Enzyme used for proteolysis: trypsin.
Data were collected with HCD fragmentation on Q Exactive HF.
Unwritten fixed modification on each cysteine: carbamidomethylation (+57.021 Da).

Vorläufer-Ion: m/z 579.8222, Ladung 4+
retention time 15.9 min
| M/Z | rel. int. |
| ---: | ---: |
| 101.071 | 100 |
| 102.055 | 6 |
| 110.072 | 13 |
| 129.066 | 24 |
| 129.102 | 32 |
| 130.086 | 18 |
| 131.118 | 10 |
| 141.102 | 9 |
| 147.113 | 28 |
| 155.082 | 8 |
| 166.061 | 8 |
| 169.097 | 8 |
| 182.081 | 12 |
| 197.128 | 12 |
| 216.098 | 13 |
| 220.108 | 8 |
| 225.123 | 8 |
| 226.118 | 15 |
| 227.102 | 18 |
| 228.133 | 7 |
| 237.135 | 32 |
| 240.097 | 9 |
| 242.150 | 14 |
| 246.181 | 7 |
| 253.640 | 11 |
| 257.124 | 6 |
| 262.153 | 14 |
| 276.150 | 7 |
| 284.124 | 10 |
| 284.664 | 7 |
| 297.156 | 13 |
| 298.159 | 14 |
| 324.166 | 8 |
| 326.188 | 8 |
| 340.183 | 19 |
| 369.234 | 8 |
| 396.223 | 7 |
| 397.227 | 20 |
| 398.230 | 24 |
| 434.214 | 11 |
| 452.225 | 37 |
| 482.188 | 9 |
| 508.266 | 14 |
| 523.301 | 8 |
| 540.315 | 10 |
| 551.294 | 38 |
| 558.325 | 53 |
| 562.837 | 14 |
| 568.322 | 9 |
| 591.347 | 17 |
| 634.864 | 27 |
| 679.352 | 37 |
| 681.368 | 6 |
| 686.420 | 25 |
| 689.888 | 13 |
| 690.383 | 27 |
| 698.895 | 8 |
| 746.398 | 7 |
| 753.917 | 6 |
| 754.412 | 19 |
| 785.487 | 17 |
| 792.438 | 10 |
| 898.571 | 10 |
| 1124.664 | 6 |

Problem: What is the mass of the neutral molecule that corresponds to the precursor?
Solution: The neutral mass is 2315.260 Da, from (m/z − 1.00728) × 4.

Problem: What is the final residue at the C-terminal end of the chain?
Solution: K (lysine).

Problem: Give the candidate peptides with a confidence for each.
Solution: {"VHSQVQLQQSGPELVKPGASVK": 0.99}

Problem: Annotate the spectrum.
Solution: {"immonium Q": 101.071, "immonium E": 102.055, "immonium H": 110.072, "internal GA": 129.066, "y1-H2O": 129.102, "y1-NH3": 130.086, "y1": 147.113, "internal GP": 155.082, "internal SQ": 216.098, "internal PGA": 226.118, "internal PE": 227.102, "internal QV": 228.133, "b2": 237.135, "internal QL": 242.150, "y2": 246.181, "internal QQ": 257.124, "b5²⁺": 276.150, "internal GPE": 284.124, "b3": 324.166, "b6²⁺": 340.183, "b4-H2O": 434.214, "b4": 452.225, "a5": 523.301, "y6-H2O": 540.315, "b5": 551.294, "y6": 558.325, "y11²⁺": 562.837, "y12²⁺": 591.347, "y13²⁺": 634.864, "b6": 679.352, "y7": 686.420, "y14-H2O²⁺": 689.888, "y14-NH3²⁺": 690.383, "y14²⁺": 698.895, "y15-H2O²⁺": 753.917, "y15-NH3²⁺": 754.412, "y8": 785.487, "b7": 792.438, "y9": 898.571, "y11": 1124.664}

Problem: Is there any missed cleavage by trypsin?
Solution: Missed cleavages: none.

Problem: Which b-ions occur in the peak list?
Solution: b2, b3, b4, b5, b6 and b7.

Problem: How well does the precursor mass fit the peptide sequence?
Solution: A theoretical m/z of 579.8222 puts the error at 0.0 ppm.

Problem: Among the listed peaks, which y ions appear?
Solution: y1, y2, y6, y7, y8, y9, y11, y12, y13 and y14.